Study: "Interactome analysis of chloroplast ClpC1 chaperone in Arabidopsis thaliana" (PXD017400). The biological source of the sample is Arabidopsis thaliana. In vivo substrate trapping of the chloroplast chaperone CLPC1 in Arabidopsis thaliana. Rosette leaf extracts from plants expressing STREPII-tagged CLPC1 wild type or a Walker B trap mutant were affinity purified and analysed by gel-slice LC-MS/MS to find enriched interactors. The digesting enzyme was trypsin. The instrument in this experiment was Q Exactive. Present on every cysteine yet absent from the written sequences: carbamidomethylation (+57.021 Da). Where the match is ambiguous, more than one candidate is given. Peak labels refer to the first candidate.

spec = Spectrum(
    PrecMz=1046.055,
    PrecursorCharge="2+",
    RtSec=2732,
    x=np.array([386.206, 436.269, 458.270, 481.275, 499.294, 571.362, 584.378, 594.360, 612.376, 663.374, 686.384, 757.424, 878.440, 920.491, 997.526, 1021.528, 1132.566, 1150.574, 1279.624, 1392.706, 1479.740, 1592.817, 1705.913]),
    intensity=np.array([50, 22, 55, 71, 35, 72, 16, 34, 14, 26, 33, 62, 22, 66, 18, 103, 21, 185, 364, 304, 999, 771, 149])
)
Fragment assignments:
386.206: b4
458.270: y4
481.275: b5-H2O
499.294: b5
571.362: y5
584.378: a6
594.360: b6-H2O
612.376: b6
686.384: y6
757.424: y7
920.491: y8
1021.528: y9
1132.566: y10-H2O
1150.574: y10
1279.624: y11
1392.706: y12
1479.740: y13
1592.817: y14
1705.913: y15
Potential peptides:
1) GINTLLSLEETYADISPVR (firm, 99%)
PTMs: none
Molecular formula: C92H151N23O32
Bond coverage: 12 of 18
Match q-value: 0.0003
Stretches of unproven order: G1-T4, S16-R19